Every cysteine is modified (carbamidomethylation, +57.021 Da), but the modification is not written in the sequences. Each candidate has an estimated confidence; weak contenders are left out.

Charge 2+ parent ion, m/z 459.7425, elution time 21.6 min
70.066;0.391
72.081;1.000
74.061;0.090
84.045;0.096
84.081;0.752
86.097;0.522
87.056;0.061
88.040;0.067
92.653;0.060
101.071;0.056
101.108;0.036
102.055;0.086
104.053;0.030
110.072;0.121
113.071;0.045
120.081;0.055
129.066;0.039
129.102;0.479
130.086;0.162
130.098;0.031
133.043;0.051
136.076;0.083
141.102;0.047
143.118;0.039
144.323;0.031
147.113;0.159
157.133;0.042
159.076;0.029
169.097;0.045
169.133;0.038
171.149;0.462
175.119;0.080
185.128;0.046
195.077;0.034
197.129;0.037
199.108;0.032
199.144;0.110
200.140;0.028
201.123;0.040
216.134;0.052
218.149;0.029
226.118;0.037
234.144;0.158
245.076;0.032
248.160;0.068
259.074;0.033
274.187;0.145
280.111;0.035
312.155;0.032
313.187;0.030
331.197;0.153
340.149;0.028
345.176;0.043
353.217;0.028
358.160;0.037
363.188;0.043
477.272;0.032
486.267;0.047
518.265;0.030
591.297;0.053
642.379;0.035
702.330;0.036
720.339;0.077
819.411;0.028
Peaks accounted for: {"y1 +K": 147.113, "y2 +S": 234.144, "y3 +E": 363.188, "y5 +DI": 591.297, "y6 +E": 720.339, "y7 +V": 819.411, "b2 +VV": 199.144, "y1-H2O": 129.102, "y1-NH3": 130.086, "y2-H2O": 216.134, "y3-H2O": 345.176, "y6-H2O": 702.330, "a2": 171.149, "int(ED)": 245.076, "int(EDI-H2O)": 340.149, "int(EDI)": 358.160, "imm V": 72.081, "imm E-H2O": 84.045, "imm K-NH3": 84.081, "imm L/I": 86.097, "imm D": 88.040, "imm K": 101.108, "imm E": 102.055}
Matches:
  VVEDIESK (high)
Modifications: none; Molecular formula: C39H67N9O16; Monoisotopic mass: 917.4706 Da; Precursor mass error: -0.1 ppm; Explained intensity: 65%; Bonds covered: 6 of 7; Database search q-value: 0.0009; Protein match: Envoplakin-like (LOC115575925, A0A671TZM8); Protein's organism: Sparus aurata; Precursor neutral mass: 917.470 Da

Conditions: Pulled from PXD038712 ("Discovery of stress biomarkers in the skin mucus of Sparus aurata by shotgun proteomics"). Source organism: Sparus aurata. The sample was digested using trypsin. Source instrument: Q Exactive.